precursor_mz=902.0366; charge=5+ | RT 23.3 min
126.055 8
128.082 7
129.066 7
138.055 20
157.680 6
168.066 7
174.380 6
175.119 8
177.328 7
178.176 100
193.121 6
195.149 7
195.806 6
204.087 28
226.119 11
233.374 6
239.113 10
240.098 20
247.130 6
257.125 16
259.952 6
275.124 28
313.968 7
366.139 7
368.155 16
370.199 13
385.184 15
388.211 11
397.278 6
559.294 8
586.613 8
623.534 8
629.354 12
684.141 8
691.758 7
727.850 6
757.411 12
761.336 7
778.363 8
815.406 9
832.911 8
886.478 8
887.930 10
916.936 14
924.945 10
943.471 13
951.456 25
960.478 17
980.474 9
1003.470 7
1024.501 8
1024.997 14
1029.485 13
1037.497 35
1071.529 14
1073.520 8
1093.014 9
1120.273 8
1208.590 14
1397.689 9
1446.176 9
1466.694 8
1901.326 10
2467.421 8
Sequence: HHLLQQQQQQQHQ[Deamidated]QQQQQQPQQQQQQHQQQQQQQR at M+1, probability 45%; HHLLQQQQQQQHQQQQ[Deamidated]QQQPQQQQQQHQQQQQQQR at M+1, probability 10%
Neutral mass: 4505.147 Da (M+1 peak)
Marked peaks (top candidate): [(175.119, "y1"), (559.294, "y4"), (815.406, "y6"), (943.471, "y7"), (1071.529, "y8"), (1208.590, "y9"), (924.945, "y14++"), (1037.497, "y16++"), (275.124, "b2"), (388.211, "b3"), (629.354, "b5"), (757.411, "b6"), (1397.689, "b11"), (960.478, "b15++"), (1024.501, "b16++"), (980.474, "y15-NH3++"), (1093.014, "y17-NH3++"), (370.199, "b3-H2O"), (887.930, "b14-NH3++"), (951.456, "b15-H2O++"), (247.130, "a2"), (385.184, "int. QQQ"), (1024.997, "b16++ isotope")]

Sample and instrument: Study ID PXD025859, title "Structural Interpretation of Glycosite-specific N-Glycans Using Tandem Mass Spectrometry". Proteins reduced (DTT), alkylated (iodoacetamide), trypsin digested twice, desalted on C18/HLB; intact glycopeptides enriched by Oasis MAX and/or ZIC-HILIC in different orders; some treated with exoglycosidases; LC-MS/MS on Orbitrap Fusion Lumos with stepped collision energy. Recorded for this sample: organism: Mus musculus; material: brain; treatment: hexosaminidase. The proteins were cleaved with trypsin. Spectra were recorded on Orbitrap Fusion Lumos using HCD fragmentation.